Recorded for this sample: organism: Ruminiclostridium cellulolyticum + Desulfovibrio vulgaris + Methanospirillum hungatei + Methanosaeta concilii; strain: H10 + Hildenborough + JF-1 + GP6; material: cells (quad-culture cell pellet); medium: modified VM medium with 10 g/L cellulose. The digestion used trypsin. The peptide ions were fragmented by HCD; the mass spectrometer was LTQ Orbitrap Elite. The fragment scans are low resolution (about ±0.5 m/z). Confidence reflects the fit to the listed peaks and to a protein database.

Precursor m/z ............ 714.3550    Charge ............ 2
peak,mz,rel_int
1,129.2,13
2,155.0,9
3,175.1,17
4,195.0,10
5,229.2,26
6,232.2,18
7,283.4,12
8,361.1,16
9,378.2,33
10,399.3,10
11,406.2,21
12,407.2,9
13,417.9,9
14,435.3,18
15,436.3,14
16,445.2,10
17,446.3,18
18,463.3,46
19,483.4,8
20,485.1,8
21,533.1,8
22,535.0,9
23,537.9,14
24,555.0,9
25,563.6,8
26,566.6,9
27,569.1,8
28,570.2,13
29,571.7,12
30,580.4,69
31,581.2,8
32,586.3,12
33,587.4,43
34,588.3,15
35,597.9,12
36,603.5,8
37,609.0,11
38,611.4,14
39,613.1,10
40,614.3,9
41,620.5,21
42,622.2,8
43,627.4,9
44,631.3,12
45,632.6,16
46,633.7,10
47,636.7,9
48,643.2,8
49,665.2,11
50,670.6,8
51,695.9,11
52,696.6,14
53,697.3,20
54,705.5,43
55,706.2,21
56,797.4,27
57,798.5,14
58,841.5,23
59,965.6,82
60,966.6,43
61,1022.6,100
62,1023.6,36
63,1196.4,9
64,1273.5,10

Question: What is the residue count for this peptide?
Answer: Peptide length = 14 residues.

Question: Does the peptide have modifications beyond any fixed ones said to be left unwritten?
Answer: No, none.

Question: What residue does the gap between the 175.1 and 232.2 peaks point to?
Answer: The spacing of 57.1 matches glycine (G), whose residue mass is 57.0.

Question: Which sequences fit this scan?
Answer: GPNHGPAPIPEEGR
Probability correct: 99%

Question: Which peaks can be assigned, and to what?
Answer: y1 (175.1), y2 (232.2), y3 (361.1), y5 (587.4), y7 (797.4), y7^2 (399.3), y9 (965.6), y9^2 (483.4), y10 (1022.6), y11^2 (580.4), y12 (1273.5), b2 (155.0), b4 (406.2), b5 (463.3), b7 (631.3), b9 (841.5), b5-18 (445.2), b5-17 (446.3), a4 (378.2), a5 (435.3), prec-18^2 (705.5), y5 iso1 (588.3), y7 iso1 (798.5), y9 iso1 (966.6), y10 iso1 (1023.6)

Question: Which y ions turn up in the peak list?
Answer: y1, y2, y3, y5, y7, y9, y10, y11 and y12.